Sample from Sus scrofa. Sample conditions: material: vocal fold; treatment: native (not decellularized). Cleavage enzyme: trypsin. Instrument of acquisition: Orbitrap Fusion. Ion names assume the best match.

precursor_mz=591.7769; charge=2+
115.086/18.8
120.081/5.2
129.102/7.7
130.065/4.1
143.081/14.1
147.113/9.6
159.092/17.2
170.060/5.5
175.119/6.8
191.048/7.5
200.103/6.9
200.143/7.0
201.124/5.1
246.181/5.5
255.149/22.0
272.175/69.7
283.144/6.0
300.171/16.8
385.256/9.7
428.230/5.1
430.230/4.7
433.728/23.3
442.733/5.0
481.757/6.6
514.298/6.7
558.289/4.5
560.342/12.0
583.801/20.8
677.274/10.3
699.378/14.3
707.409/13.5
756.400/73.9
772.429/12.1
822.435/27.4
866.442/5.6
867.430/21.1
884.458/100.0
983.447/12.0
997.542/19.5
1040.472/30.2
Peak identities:
| m/z | ion |
|---|---|
| 147.113 | y1 +K |
| 246.181 | y2 +V |
| 560.342 | y5 +TNV |
| 707.409 | y6 +F |
| 822.435 | y7 +D |
| 983.447 | y8 +C[+58.0055] |
| 1040.472 | y9 +G |
| 143.081 | b2 +AA |
| 200.103 | b3 +G |
| 129.102 | y1-H2O |
| 115.086 | a2 |
| 120.081 | immonium F |
Ranked matches:
* AAGC[+58.0055]DFTNVVK | 99%
Chemical formula: C50H79N13O18S
Calculated monoisotopic mass: 1181.5387 Da
From protein: 2-iminobutanoate/2-iminopropanoate deaminase (RIDA, A0A8D0NPR8)
Organism: Sus scrofa
Precursor neutral mass: 1181.539 Da
Residues whose order the peaks leave open: T7-V9
Probably co-isolated: WLQGGQELPR, 2+, precursor 592.31. Ions: y1 175.119, b2 300.171, y3 385.256, b3 428.230, y4 514.298, y6 699.378, y7 756.400, y8 884.458, y9 997.542